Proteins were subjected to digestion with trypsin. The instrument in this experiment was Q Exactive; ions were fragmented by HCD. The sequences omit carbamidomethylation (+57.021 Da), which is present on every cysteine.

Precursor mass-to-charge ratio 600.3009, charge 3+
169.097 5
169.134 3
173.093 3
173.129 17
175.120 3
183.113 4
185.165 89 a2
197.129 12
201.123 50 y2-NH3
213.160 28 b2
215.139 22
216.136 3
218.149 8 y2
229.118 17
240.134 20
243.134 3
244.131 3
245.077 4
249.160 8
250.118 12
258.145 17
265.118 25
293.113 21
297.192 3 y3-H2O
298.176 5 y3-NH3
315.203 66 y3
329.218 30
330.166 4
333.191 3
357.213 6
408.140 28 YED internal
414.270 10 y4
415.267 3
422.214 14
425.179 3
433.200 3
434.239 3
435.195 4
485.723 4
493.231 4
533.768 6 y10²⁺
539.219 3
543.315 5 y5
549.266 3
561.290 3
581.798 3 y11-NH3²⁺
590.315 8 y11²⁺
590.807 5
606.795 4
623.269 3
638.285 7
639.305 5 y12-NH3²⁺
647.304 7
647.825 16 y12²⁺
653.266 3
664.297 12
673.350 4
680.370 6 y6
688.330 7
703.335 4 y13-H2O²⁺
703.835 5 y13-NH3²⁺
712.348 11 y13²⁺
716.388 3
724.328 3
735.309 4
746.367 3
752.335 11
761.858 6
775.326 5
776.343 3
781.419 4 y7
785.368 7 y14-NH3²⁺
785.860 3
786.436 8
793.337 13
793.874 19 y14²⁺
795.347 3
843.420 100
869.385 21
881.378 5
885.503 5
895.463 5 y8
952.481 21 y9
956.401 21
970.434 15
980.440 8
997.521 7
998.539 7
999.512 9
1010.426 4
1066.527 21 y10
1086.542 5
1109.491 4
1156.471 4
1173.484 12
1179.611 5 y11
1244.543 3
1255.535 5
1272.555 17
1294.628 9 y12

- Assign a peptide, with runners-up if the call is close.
  1. VIYEDLNGNTHEVPAK - 99%

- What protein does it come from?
  Sulfide-quinone reductase (sqr, O67931), residues 231 to 246.